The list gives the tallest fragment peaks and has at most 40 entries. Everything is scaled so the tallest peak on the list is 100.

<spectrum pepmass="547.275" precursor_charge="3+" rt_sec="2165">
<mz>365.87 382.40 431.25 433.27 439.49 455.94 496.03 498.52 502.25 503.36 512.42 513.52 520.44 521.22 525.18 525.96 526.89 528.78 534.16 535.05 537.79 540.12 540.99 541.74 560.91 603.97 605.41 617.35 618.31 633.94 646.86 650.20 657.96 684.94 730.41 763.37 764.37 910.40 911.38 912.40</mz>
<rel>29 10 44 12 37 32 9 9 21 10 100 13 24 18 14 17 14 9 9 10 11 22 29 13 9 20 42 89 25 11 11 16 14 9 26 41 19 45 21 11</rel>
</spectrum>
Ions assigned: y7^2 365.87, y4 431.25, y8^2 439.49, b7^2 455.94, y9^2 496.03, y5 502.25, b8^2 512.42, b9-18^2 560.91, b10^2 605.41, y6 617.35, y6 iso1 618.31, b11^2 633.94, b5 650.20, y7 730.41, b6 763.37, b6 iso1 764.37, b7 910.40, b7 iso1 911.38
Match: WNADYLFLDAGNLK (90%)
Modifications: none | Molecular formula: C77H110N18O22 | Calculated mass: 1638.8042 Da | Bond coverage: 7 of 13 | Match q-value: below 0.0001 | Neutral mass: 1638.803 Da

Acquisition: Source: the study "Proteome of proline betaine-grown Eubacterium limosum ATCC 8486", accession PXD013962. Organism: Eubacterium limosum. Anaerobic cultures harvested at OD600 0.45; cryogrinding, RIPA and urea/thiourea lysis, TCA precipitation, trypsin digestion; 2D LC (high-pH C18, 8 fractions, then low-pH C18) on Orbitrap Fusion with CID/ETD ion-trap MS2. The sample: strain: ATCC 8486; material: cells; medium: defined medium with 50 mM proline betaine; treatment: growth substrate proline betaine. Cleavage enzyme: trypsin. Tandem mass spectra were obtained on Orbitrap Fusion. Fragment m/z values are accurate only to about 0.5.